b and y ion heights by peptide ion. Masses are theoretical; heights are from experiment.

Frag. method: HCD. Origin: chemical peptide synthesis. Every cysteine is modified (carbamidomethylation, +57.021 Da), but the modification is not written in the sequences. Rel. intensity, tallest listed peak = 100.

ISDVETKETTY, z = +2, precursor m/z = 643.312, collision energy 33
<pre>
[182.08,98] (y1)
[201.12,65] (b2)
[283.13,47] (y2)
[316.15,100] (b3)
[415.22,16] (b4)
[544.26,18] (b5)
[641.31,43] (y5)
[742.36,57] (y6)
[871.40,75] (y7)
[902.45,16] (b8)
[970.47,33] (y8)
[1003.49,16] (b9)
[1085.50,24] (y9)
[1172.53,43] (y10)
</pre>

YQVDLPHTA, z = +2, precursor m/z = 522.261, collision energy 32
<pre>
[191.10,7] (y2)
[292.13,100] (b2)
[328.16,17] (y3)
[391.20,8] (b3)
[425.21,99] (y4)
[506.22,4] (b4)
[538.30,23] (y5)
[619.31,3] (b5)
[653.33,34] (y6)
[716.36,1] (b6)
[752.39,75] (y7)
[880.45,8] (y8)
</pre>

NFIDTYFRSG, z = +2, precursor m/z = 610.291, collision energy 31
<pre>
[163.07,1] (y2)
[262.12,67] (b2)
[319.17,9] (y3)
[375.20,31] (b3)
[466.24,17] (y4)
[490.23,2] (b4)
[529.26,1] (b8²⁺)
[629.30,18] (y5)
[730.35,40] (y6)
[845.38,100] (y7)
[958.46,76] (y8)
[1105.53,2] (y9)
</pre>

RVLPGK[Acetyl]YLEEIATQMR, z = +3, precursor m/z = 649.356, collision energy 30
<pre>
[175.12,16] (y1)
[306.16,14] (y2)
[347.22,35] (b6²⁺)
[369.26,48] (b3)
[428.76,22] (b7²⁺)
[434.22,15] (y3)
[485.30,13] (b8²⁺)
[535.27,61] (y4)
[549.82,16] (b9²⁺)
[606.30,100] (y5)
[614.34,29] (b10²⁺)
[670.88,4] (b11²⁺)
[693.44,73] (b6)
[719.39,55] (y6)
[848.43,54] (y7)
[856.50,80] (b7)
[969.59,33] (b8)
[977.47,68] (y8)
[1090.56,19] (y9)
[1098.63,23] (b9)
[1227.67,42] (b10)
[1253.62,9] (y10)
</pre>